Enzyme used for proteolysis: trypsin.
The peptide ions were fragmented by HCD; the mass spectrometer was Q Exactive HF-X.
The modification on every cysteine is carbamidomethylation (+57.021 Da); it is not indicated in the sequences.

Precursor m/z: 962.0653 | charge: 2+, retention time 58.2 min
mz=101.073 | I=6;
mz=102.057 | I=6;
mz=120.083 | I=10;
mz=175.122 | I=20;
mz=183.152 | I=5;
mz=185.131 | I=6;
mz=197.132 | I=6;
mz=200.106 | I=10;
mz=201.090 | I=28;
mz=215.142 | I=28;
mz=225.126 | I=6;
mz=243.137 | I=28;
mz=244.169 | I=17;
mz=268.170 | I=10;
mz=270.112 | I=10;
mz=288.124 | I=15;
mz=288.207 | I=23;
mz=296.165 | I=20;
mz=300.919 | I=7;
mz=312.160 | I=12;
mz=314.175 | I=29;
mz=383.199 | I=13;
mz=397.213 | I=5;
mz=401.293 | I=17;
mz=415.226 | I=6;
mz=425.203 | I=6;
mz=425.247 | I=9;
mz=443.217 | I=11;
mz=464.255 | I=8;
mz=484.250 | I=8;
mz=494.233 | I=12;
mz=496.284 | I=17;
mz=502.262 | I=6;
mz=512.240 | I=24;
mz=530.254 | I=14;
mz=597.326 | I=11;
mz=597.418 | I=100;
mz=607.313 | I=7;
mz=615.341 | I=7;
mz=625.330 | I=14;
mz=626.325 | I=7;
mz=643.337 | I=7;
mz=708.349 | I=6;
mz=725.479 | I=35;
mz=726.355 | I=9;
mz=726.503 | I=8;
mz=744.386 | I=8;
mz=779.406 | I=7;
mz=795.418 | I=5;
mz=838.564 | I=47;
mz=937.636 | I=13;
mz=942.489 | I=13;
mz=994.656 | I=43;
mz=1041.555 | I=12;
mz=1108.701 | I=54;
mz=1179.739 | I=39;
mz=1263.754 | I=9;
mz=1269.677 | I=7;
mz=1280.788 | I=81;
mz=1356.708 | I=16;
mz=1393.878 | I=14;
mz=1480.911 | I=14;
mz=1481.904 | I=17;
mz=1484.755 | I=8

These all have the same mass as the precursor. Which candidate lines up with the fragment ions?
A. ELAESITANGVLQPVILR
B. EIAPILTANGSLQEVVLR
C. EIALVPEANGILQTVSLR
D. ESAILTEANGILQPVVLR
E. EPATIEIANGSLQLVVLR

The peptide is ELAESITANGVLQPVILR (A). A count of matched b and y ions gives 19 for A, 4 for B, 4 for C, 9 for D and 2 for E.

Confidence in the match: 99%
Peak assignments: 597.42 y5 | 1280.79 y12 | 1108.70 y10 | 838.56 y7 | 994.66 y9 | 1179.74 y11 | 725.48 y6 | 314.18 b3 | 201.09 internal-AE | 243.14 b2 | 215.14 a2 | 512.24 b5-H2O | 288.21 y2 | 296.17 b3-H2O | 175.12 y1 | 1481.90 y14 isotope | 401.29 y3 | 288.12 internal-AES | 1480.91 y14 | 625.33 b6-H2O | 1393.88 y13 | 530.25 b5 | 937.64 y8 | 443.22 b4 | 270.11 internal-AES-H2O | 1263.75 y12-NH3 | 744.39 b7 | 643.34 b6 | 615.34 a6 | 185.13 internal-LA | 502.26 a5 | 415.23 a4 | 101.07 immonium Q | 225.13 b2-H2O | 197.13 internal-PV | 102.06 a1